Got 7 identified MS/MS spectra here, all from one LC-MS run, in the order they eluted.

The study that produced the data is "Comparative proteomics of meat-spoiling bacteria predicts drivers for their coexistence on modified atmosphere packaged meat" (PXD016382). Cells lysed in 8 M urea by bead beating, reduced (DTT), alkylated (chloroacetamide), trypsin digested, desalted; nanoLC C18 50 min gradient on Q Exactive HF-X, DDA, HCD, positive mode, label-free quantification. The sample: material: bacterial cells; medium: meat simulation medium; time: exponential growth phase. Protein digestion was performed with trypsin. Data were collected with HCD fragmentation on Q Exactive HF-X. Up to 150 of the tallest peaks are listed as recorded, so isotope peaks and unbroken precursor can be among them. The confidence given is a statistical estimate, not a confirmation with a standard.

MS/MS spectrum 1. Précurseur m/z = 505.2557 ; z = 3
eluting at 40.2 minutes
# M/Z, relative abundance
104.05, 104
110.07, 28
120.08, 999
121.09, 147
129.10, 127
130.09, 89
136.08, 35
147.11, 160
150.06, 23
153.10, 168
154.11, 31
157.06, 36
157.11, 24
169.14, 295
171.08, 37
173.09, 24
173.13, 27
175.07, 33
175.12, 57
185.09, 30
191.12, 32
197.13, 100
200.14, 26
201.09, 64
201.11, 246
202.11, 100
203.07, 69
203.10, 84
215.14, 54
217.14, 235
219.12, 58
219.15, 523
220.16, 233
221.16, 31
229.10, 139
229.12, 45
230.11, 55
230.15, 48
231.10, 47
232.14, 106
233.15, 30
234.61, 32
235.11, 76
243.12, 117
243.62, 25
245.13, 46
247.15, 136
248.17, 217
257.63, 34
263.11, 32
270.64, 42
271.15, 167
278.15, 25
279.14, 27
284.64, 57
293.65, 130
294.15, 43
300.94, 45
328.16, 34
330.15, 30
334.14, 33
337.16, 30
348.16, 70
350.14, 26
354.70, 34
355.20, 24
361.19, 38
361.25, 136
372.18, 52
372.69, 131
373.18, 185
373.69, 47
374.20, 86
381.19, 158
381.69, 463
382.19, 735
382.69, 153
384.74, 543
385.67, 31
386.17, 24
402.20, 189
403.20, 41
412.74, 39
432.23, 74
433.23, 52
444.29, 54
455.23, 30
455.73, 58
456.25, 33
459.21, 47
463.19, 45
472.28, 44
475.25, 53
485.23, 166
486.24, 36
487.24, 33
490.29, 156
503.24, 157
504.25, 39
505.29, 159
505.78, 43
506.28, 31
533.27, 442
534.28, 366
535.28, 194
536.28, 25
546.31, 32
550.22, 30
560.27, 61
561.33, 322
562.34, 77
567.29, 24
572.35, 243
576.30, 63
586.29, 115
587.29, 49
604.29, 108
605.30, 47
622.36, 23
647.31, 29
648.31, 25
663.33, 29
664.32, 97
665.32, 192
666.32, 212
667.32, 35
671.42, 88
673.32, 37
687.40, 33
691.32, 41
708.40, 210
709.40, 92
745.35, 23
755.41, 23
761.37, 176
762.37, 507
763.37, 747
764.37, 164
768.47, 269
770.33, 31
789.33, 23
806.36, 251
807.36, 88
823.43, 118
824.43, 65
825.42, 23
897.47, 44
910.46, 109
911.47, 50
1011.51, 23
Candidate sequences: {"RNMTTSDFAEITK": "near certain, 99%"}
PTMs: none; Elemental formula: C63H104N18O23S; Theoretical neutral mass: 1512.7242 Da; Protein: Large ribosomal subunit protein uL2 (rplB, A0AB35G078)
Assignments:
| m/z | ion |
|---|---|
| 104.05 | immonium M |
| 120.08 | immonium F |
| 121.09 | immonium F isotope |
| 129.10 | y1-H2O |
| 130.09 | y1-NH3 |
| 136.08 | b2++ |
| 147.11 | y1 |
| 230.15 | y2-H2O |
| 243.12 | b4-H2O++ |
| 243.62 | b4-H2O++ isotope |
| 248.17 | y2 |
| 271.15 | b2 |
| 293.65 | b5-H2O++ |
| 294.15 | b5-H2O++ isotope |
| 334.14 | int. DFA |
| 337.16 | b6-H2O++ |
| 348.16 | int. FAE |
| 350.14 | int. SDF |
| 354.70 | y6++ |
| 355.20 | y6++ isotope |
| 361.25 | y3 |
| 374.20 | a3 |
| 402.20 | b3 |
| 403.20 | b3 isotope |
| 455.73 | y8++ |
| 463.19 | int. DFAE |
| 472.28 | y4-H2O |
| 475.25 | a4 |
| 485.23 | b4-H2O |
| 486.24 | b4-H2O isotope |
| 490.29 | y4 |
| 503.24 | b4 |
| 504.25 | b4 isotope |
| 561.33 | y5 |
| 562.34 | y5 isotope |
| 576.30 | a5 |
| 586.29 | b5-H2O |
| 587.29 | b5-H2O isotope |
| 604.29 | b5 |
| 663.33 | a6 |
| 673.32 | b6-H2O |
| 691.32 | b6 |
| 708.40 | y6 |
| 709.40 | y6 isotope |
| 789.33 | b7-NH3 |
| 806.36 | b7 |
| 807.36 | b7 isotope |
| 823.43 | y7 |
| 824.43 | y7 isotope |
| 910.46 | y8 |
| 911.47 | y8 isotope |
| 1011.51 | y9 |
Looks chimeric with: VFPMTAEGR, charge 2, m/z 504.26; its peaks: y1 175.12, y2 232.14, b2 247.15, y3 361.19, y4 432.23, y5 533.27, y6 664.32, y7 761.37

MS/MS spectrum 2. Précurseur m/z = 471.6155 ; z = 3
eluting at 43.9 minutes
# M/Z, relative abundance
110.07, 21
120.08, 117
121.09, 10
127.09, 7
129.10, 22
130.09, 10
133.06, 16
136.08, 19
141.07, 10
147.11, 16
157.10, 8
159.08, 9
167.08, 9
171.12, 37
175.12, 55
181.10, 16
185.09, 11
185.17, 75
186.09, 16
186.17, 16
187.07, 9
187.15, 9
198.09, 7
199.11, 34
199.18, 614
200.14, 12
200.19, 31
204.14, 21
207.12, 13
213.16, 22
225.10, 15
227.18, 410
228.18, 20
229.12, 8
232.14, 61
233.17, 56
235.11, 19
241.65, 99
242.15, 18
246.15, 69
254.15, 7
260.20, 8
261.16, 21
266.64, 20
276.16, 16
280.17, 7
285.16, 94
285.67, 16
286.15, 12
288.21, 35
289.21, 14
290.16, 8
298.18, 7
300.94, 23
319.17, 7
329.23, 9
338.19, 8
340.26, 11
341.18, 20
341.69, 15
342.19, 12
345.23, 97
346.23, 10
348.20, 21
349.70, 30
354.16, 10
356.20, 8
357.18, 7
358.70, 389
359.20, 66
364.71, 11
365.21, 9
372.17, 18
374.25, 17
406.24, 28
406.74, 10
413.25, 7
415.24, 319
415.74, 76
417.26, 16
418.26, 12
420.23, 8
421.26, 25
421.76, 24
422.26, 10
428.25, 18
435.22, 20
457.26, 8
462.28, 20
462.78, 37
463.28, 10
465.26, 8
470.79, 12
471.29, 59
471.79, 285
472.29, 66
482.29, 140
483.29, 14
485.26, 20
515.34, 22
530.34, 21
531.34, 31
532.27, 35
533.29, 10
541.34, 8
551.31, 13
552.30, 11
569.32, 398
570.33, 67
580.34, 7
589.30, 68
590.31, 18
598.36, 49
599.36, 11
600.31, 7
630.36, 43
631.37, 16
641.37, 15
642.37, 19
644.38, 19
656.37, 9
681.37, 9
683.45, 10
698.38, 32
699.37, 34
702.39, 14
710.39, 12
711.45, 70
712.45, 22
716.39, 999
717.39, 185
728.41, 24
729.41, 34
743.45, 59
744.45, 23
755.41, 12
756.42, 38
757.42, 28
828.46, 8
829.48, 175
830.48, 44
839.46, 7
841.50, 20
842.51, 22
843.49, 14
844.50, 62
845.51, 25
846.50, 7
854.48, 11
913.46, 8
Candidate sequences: {"KGEIIGLIGPSGSGK": "very likely, 90%"}
PTMs: none; Elemental formula: C62H109N17O20; Theoretical neutral mass: 1411.8035 Da
Assignments:
| m/z | ion |
|---|---|
| 129.10 | y1-H2O |
| 130.09 | y1-NH3 |
| 147.11 | y1 |
| 204.14 | y2 |
| 266.64 | y6++ |
| 286.15 | y7-H2O++ |
| 348.20 | y4 |
| 428.25 | b4 |
| 435.22 | y5 |
| 532.27 | y6 |
| 541.34 | b5 |
| 589.30 | y7 |
| 590.31 | y7 isotope |
| 598.36 | b6 |
| 599.36 | b6 isotope |
| 683.45 | a7 |
| 702.39 | y8 |
| 711.45 | b7 |
| 712.45 | b7 isotope |
| 854.48 | y10-H2O |

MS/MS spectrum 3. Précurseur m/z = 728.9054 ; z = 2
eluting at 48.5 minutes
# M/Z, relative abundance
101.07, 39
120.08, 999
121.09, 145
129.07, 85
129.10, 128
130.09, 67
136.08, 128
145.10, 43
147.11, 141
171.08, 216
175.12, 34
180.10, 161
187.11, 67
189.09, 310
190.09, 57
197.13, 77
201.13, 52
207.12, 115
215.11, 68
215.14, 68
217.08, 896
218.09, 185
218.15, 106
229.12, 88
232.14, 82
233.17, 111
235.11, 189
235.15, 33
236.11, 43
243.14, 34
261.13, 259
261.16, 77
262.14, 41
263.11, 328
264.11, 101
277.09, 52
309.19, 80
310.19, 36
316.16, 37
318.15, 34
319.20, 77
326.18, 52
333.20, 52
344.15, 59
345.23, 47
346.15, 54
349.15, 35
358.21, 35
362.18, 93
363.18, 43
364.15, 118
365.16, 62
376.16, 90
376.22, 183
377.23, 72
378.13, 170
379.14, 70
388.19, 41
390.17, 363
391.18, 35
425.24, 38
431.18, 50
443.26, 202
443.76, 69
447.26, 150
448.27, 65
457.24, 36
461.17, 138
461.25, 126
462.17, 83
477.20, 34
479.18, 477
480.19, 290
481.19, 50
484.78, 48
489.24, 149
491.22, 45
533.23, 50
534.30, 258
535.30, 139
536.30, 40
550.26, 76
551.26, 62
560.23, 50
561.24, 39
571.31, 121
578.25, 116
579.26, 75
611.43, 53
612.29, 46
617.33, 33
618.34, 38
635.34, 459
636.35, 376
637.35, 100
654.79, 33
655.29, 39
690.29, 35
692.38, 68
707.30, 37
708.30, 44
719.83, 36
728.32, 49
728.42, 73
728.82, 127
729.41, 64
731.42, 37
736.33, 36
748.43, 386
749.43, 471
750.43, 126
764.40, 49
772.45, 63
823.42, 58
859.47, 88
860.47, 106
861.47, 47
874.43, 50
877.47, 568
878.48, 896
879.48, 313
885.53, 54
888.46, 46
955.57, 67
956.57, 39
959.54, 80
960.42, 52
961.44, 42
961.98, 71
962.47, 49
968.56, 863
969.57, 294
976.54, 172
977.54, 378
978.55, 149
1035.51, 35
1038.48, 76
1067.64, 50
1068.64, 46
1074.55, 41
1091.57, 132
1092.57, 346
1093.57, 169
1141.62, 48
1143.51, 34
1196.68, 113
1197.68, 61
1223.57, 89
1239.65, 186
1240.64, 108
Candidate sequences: {"IM[Oxidation]EVPVGEQLIGR": "very likely, 90%"}
PTMs: oxidation on M2; Elemental formula: C63H109N17O20S; Theoretical neutral mass: 1455.7756 Da
Assignments:
| m/z | ion |
|---|---|
| 101.07 | immonium Q |
| 175.12 | y1 |
| 197.13 | b2-CH4SO |
| 232.14 | y2 |
| 261.13 | b2 |
| 326.18 | b3-CH4SO |
| 345.23 | y3 |
| 358.21 | y6++ |
| 362.18 | a3 |
| 363.18 | a3 isotope |
| 390.17 | b3 |
| 391.18 | b3 isotope |
| 425.24 | b4-CH4SO |
| 461.25 | a4 |
| 484.78 | y9++ |
| 489.24 | b4 |
| 772.45 | y7 |
| 968.56 | y9 |
| 969.57 | y9 isotope |
| 1067.64 | y10 |
| 1068.64 | y10 isotope |
| 1196.68 | y11 |
| 1197.68 | y11 isotope |
Looks chimeric with: TDFDVELTSAGTAK, charge 2, m/z 727.86; its peaks: y1 147.11, b2 217.08, y2 218.15, y3 319.20, b3 364.15, y4 376.22, y5 447.26, b4 479.18, y6 534.30, b5 578.25, y7 635.34, b6 707.30, y8 748.43, y9 877.47, y10 976.54, y11 1091.57

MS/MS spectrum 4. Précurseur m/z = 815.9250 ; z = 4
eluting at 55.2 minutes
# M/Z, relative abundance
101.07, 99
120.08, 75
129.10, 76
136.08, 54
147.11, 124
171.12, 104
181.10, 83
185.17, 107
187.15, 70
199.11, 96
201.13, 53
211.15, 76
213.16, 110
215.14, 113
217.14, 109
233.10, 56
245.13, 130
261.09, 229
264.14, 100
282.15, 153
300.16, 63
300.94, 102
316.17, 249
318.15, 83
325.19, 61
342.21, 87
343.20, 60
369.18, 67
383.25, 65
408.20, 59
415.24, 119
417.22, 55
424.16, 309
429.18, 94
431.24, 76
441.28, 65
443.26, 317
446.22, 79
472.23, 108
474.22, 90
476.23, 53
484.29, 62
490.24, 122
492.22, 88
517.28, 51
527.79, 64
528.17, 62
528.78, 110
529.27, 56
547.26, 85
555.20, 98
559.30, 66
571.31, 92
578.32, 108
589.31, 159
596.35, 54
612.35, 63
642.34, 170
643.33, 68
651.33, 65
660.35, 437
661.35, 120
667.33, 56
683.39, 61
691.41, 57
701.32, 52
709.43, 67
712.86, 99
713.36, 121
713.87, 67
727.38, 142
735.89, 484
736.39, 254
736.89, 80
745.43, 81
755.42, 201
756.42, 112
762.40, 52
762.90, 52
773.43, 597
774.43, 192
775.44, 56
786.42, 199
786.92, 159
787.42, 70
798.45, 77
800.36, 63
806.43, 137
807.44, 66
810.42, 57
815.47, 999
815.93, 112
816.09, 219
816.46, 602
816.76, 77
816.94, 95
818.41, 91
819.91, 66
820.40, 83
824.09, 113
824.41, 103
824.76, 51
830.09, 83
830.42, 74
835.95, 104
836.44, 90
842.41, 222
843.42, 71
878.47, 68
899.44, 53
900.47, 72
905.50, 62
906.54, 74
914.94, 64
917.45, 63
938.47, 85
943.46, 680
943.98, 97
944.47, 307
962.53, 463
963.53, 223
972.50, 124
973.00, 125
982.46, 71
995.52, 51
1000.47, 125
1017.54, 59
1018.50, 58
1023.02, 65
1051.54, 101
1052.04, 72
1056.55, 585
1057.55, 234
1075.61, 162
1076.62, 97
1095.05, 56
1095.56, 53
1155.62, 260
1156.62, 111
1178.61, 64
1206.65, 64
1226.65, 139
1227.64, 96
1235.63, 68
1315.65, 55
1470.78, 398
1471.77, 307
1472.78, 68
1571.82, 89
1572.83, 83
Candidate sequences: {"LTQM[Oxidation]VAIPTTSGTGSEVTPFAVITDDQTHVK": "near certain, 99%"}
PTMs: oxidation on M4; Elemental formula: C141H230N36O50S; Theoretical neutral mass: 3259.6282 Da; Protein: Aldehyde-alcohol dehydrogenase (adhE, A0AB35G039)
Assignments:
| m/z | ion |
|---|---|
| 101.07 | immonium Q |
| 120.08 | immonium F |
| 129.10 | y1-H2O |
| 147.11 | y1 |
| 171.12 | int. VA |
| 181.10 | int. PT-H2O |
| 185.17 | int. VI-CO |
| 187.15 | a2 |
| 199.11 | int. PT |
| 201.13 | int. VT |
| 211.15 | int. IP |
| 213.16 | int. VI |
| 215.14 | b2 |
| 217.14 | int. PF-CO |
| 245.13 | int. PF |
| 282.15 | int. PTT-H2O |
| 300.16 | int. PTT |
| 316.17 | int. PFA |
| 318.15 | int. M[Oxidation]VA |
| 325.19 | b3-H2O |
| 343.20 | b3 |
| 383.25 | y3 |
| 415.24 | int. PFAV |
| 417.22 | int. TPFA |
| 431.24 | int. M[Oxidation]VAI |
| 472.23 | y8++ |
| 476.23 | int. TQM[Oxidation]V |
| 484.29 | y4 |
| 490.24 | b4 |
| 528.78 | y9++ |
| 589.31 | b5 |
| 596.35 | b6-CH4SO |
| 612.35 | y5 |
| 642.34 | b6-H2O |
| 660.35 | b6 |
| 661.35 | b6 isotope |
| 709.43 | b7-CH4SO |
| 727.38 | y6 |
| 735.89 | y13++ |
| 736.39 | y13++ isotope |
| 736.89 | y13++ 2nd isotope |
| 755.42 | b7-H2O |
| 756.42 | b7-H2O isotope |
| 773.43 | b7 |
| 774.43 | b7 isotope |
| 775.44 | b7 2nd isotope |
| 786.42 | y14++ |
| 786.92 | y14++ isotope |
| 787.42 | y14++ 2nd isotope |
| 830.09 | y24+++ |
| 830.42 | y24+++ isotope |
| 835.95 | y15++ |
| 842.41 | y7 |
| 843.42 | y7 isotope |
| 900.47 | y16++ |
| 943.46 | y8 |
| 944.47 | y8 isotope |
| 972.50 | y18++ |
| 973.00 | y18++ isotope |
| 1023.02 | y19++ |
| 1051.54 | y20++ |
| 1052.04 | y20++ isotope |
| 1056.55 | y9 |
| 1057.55 | y9 isotope |
| 1095.05 | y21++ |
| 1095.56 | y21++ isotope |
| 1155.62 | y10 |
| 1156.62 | y10 isotope |
| 1226.65 | y11 |
| 1227.64 | y11 isotope |
| 1235.63 | y24-H2O++ |
| 1470.78 | y13 |
| 1471.77 | y13 isotope |
| 1472.78 | y13 2nd isotope |
| 1571.82 | y14 |
| 1572.83 | y14 isotope |

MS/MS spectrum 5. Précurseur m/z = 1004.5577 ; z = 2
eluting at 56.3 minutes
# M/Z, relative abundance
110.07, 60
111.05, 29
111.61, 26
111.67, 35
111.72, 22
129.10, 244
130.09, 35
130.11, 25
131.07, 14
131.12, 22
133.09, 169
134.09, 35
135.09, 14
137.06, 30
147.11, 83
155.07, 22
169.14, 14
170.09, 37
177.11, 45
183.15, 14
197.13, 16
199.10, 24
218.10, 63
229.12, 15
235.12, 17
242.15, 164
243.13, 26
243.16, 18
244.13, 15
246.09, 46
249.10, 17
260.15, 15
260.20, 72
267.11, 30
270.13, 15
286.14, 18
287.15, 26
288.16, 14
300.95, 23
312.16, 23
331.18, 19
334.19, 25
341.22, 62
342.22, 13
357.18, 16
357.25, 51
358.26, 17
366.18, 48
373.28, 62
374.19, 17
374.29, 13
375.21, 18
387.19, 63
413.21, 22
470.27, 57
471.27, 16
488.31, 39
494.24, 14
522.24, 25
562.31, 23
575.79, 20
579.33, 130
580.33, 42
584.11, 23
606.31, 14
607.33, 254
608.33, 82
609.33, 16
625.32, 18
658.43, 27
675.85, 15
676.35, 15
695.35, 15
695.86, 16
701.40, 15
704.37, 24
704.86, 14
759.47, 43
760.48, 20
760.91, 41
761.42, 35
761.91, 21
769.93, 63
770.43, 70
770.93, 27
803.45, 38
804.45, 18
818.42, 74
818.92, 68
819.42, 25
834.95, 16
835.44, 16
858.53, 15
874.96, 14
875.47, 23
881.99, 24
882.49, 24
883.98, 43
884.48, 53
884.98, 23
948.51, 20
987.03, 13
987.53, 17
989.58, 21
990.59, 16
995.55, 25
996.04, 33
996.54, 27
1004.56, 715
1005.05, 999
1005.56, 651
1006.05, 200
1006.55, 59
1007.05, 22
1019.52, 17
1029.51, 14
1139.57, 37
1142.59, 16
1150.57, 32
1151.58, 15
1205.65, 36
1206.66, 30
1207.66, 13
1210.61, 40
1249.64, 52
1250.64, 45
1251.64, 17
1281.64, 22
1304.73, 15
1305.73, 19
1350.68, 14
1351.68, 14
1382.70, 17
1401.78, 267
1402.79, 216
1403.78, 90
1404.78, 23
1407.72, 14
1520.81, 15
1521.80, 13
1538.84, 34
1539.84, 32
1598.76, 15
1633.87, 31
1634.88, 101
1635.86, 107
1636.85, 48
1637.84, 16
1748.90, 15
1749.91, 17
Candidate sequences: {"IQVEHPVSEMVTGLDLIK": "near certain, 99%"}
PTMs: none; Elemental formula: C89H150N22O28S; Theoretical neutral mass: 2007.0711 Da
Assignments:
| m/z | ion |
|---|---|
| 110.07 | immonium H |
| 129.10 | y1-H2O |
| 130.09 | y1-NH3 |
| 130.11 | y1-H2O isotope |
| 147.11 | y1 |
| 169.14 | int. PV-CO |
| 197.13 | int. PV |
| 229.12 | int. VE |
| 235.12 | int. HP |
| 242.15 | b2 |
| 243.16 | b2 isotope |
| 249.10 | int. EH-H2O |
| 260.20 | y2 |
| 267.11 | int. EH |
| 286.14 | int. GLD |
| 334.19 | int. HPV |
| 341.22 | b3 |
| 342.22 | b3 isotope |
| 366.18 | int. VEH |
| 373.28 | y3 |
| 374.29 | y3 isotope |
| 387.19 | int. TGLD |
| 413.21 | int. PVSE |
| 470.27 | b4 |
| 471.27 | b4 isotope |
| 488.31 | y4 |
| 494.24 | int. QVEH |
| 575.79 | b10++ |
| 579.33 | a5 |
| 580.33 | a5 isotope |
| 607.33 | b5 |
| 608.33 | b5 isotope |
| 609.33 | b5 2nd isotope |
| 625.32 | b11++ |
| 658.43 | y6 |
| 675.85 | b12++ |
| 676.35 | b12++ isotope |
| 695.35 | b13-H2O++ |
| 695.86 | b13-H2O++ isotope |
| 701.40 | y13++ |
| 759.47 | y7 |
| 760.48 | y7 isotope |
| 760.91 | y14-H2O++ |
| 761.42 | y14-H2O++ isotope |
| 769.93 | y14++ |
| 770.43 | y14++ isotope |
| 770.93 | y14++ 2nd isotope |
| 803.45 | b7 |
| 804.45 | b7 isotope |
| 818.42 | b15++ |
| 818.92 | b15++ isotope |
| 819.42 | b15++ 2nd isotope |
| 858.53 | y8 |
| 874.96 | b16++ |
| 875.47 | y16-NH3++ |
| 883.98 | y16++ |
| 884.48 | y16++ isotope |
| 884.98 | y16++ 2nd isotope |
| 989.58 | y9 |
| 990.59 | y9 isotope |
| 995.55 | p-H2O++ |
| 996.04 | p-NH3++ |
| 996.54 | p-NH3++ isotope |
| 1004.56 | p++ |
| 1005.05 | p++ isotope |
| 1005.56 | p++ 2nd isotope |
| 1006.05 | p++ 3rd isotope |
| 1019.52 | b9 |
| 1150.57 | b10 |
| 1151.58 | b10 isotope |
| 1205.65 | y11 |
| 1206.66 | y11 isotope |
| 1207.66 | y11 2nd isotope |
| 1249.64 | b11 |
| 1250.64 | b11 isotope |
| 1251.64 | b11 2nd isotope |
| 1304.73 | y12 |
| 1305.73 | y12 isotope |
| 1350.68 | b12 |
| 1351.68 | b12 isotope |
| 1401.78 | y13 |
| 1402.79 | y13 isotope |
| 1403.78 | y13 2nd isotope |
| 1404.78 | y13 3rd isotope |
| 1407.72 | b13 |
| 1520.81 | b14 |
| 1521.80 | b14 isotope |
| 1538.84 | y14 |
| 1539.84 | y14 isotope |
| 1748.90 | b16 |
| 1749.91 | b16 isotope |

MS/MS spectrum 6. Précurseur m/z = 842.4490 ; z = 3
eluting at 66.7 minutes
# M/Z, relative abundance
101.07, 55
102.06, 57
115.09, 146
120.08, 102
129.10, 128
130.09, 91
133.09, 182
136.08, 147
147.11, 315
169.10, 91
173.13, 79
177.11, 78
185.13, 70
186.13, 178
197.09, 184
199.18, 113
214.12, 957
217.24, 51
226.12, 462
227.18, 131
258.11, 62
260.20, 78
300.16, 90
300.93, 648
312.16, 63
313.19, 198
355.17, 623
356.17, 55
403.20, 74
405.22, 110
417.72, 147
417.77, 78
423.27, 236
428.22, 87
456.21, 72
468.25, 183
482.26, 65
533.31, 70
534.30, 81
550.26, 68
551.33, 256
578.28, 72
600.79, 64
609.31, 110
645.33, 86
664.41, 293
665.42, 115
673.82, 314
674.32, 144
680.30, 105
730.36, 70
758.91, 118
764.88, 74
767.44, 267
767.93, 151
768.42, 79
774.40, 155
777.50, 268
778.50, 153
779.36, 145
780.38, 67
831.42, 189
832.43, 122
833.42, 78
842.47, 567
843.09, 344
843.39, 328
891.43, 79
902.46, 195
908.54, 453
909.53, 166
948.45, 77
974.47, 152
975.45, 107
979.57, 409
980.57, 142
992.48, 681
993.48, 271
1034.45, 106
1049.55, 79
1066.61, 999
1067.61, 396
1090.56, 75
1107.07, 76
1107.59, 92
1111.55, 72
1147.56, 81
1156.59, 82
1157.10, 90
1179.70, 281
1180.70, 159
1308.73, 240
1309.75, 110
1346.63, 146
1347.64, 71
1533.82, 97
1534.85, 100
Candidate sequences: {"VNVDGKDYTPQEISAMILQYIK": "near certain, 99%"}
PTMs: none; Elemental formula: C113H181N27O36S; Theoretical neutral mass: 2524.2883 Da
Assignments:
| m/z | ion |
|---|---|
| 101.07 | immonium Q |
| 102.06 | immonium E |
| 129.10 | y1-H2O |
| 130.09 | y1-NH3 |
| 136.08 | immonium Y |
| 147.11 | y1 |
| 186.13 | a2 |
| 197.09 | b2-NH3 |
| 199.18 | int. IL-CO |
| 214.12 | b2 |
| 226.12 | int. PQ |
| 227.18 | int. IL |
| 258.11 | int. QE |
| 260.20 | y2 |
| 313.19 | b3 |
| 355.17 | int. PQE |
| 356.17 | int. PQE isotope |
| 403.20 | int. ISAM |
| 405.22 | int. LQY |
| 423.27 | y3 |
| 428.22 | b4 |
| 456.21 | int. TPQE |
| 468.25 | int. PQEI |
| 533.31 | y4-H2O |
| 534.30 | y4-NH3 |
| 551.33 | y4 |
| 600.79 | b11-NH3++ |
| 609.31 | b11++ |
| 664.41 | y5 |
| 665.42 | y5 isotope |
| 673.82 | b12++ |
| 674.32 | b12++ isotope |
| 730.36 | b13++ |
| 758.91 | y13-NH3++ |
| 764.88 | b14-H2O++ |
| 767.44 | y13++ |
| 777.50 | y6 |
| 778.50 | y6 isotope |
| 891.43 | b8 |
| 908.54 | y7 |
| 974.47 | b9-H2O |
| 975.45 | b9-NH3 |
| 979.57 | y8 |
| 980.57 | y8 isotope |
| 992.48 | b9 |
| 993.48 | b9 isotope |
| 1049.55 | y18++ |
| 1066.61 | y9 |
| 1067.61 | y9 isotope |
| 1107.07 | y19++ |
| 1156.59 | y20++ |
| 1179.70 | y10 |
| 1180.70 | y10 isotope |
| 1308.73 | y11 |
| 1346.63 | b12 |
| 1533.82 | y13 |

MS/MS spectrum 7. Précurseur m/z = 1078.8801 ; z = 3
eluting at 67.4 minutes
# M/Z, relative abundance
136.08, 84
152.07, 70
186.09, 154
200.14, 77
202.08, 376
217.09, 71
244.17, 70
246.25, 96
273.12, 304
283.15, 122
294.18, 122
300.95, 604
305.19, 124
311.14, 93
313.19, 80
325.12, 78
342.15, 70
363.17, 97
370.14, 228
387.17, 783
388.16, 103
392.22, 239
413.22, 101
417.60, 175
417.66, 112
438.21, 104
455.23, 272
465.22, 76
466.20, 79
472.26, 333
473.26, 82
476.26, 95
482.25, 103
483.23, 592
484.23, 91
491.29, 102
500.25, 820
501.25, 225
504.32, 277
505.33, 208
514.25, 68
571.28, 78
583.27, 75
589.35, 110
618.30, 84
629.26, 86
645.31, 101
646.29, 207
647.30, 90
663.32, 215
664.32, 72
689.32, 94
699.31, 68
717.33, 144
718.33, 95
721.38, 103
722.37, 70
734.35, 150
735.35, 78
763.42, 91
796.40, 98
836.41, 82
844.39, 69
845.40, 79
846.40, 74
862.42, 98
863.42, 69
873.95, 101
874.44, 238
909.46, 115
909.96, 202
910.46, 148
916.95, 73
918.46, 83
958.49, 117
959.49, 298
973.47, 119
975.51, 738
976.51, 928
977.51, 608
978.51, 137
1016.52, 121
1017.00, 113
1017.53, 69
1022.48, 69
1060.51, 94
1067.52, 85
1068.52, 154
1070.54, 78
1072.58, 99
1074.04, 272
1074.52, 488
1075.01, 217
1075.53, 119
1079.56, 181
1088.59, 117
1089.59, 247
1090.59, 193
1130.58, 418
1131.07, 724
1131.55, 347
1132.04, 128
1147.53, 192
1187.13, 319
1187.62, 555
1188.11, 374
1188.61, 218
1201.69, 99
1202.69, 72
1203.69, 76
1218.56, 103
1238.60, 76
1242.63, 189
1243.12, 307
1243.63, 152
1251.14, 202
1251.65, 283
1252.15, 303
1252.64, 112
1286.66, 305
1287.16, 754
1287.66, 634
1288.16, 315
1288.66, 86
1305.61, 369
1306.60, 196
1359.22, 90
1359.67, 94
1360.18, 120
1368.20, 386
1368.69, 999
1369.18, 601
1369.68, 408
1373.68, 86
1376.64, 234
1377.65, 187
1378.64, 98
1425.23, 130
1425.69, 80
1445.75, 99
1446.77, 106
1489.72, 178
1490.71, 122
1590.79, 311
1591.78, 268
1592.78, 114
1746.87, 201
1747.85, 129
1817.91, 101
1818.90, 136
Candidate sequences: {"SNANIYAQLIDDVAGVTLASASSHDTEVSGTK": "near certain, 99%"}
PTMs: none; Elemental formula: C136H220N38O53; Theoretical neutral mass: 3233.5688 Da
Assignments:
| m/z | ion |
|---|---|
| 136.08 | immonium Y |
| 202.08 | b2 |
| 273.12 | b3 |
| 305.19 | y3 |
| 313.19 | int. AQL |
| 363.17 | int. YAQ |
| 370.14 | b4-NH3 |
| 387.17 | b4 |
| 392.22 | y4 |
| 413.22 | int. NANI |
| 472.26 | a5 |
| 473.26 | a5 isotope |
| 476.26 | int. IYAQ |
| 482.25 | b5-H2O |
| 483.23 | b5-NH3 |
| 484.23 | b5-NH3 isotope |
| 491.29 | y5 |
| 500.25 | b5 |
| 501.25 | b5 isotope |
| 645.31 | b6-H2O |
| 646.29 | b6-NH3 |
| 647.30 | b6-NH3 isotope |
| 663.32 | b6 |
| 664.32 | b6 isotope |
| 717.33 | b7-NH3 |
| 718.33 | b7-NH3 isotope |
| 721.38 | y7 |
| 734.35 | b7 |
| 735.35 | b7 isotope |
| 836.41 | y8 |
| 844.39 | b8-H2O |
| 845.40 | b8-NH3 |
| 846.40 | b8-NH3 isotope |
| 862.42 | b8 |
| 863.42 | b8 isotope |
| 873.95 | y18++ |
| 909.46 | y19++ |
| 909.96 | y19++ isotope |
| 910.46 | y19++ 2nd isotope |
| 958.49 | b9-NH3 |
| 973.47 | y9 |
| 975.51 | b9 |
| 1016.52 | y21++ |
| 1060.51 | y10 |
| 1074.04 | y22++ |
| 1088.59 | b10 |
| 1130.58 | y23++ |
| 1147.53 | y11 |
| 1187.13 | y24++ |
| 1218.56 | y12 |
| 1242.63 | y25-NH3++ |
| 1243.12 | y25-NH3++ isotope |
| 1243.63 | y25-NH3++ 2nd isotope |
| 1251.14 | y25++ |
| 1251.65 | y25++ isotope |
| 1252.15 | y25++ 2nd isotope |
| 1286.66 | y26++ |
| 1287.16 | y26++ isotope |
| 1287.66 | y26++ 2nd isotope |
| 1288.16 | y26++ 3rd isotope |
| 1305.61 | y13 |
| 1306.60 | y13 isotope |
| 1359.67 | y27-NH3++ |
| 1360.18 | y27-NH3++ isotope |
| 1368.20 | y27++ |
| 1368.69 | y27++ isotope |
| 1376.64 | y14 |
| 1377.65 | y14 isotope |
| 1378.64 | y14 2nd isotope |
| 1489.72 | y15 |
| 1590.79 | y16 |
| 1746.87 | y18 |
| 1817.91 | y19 |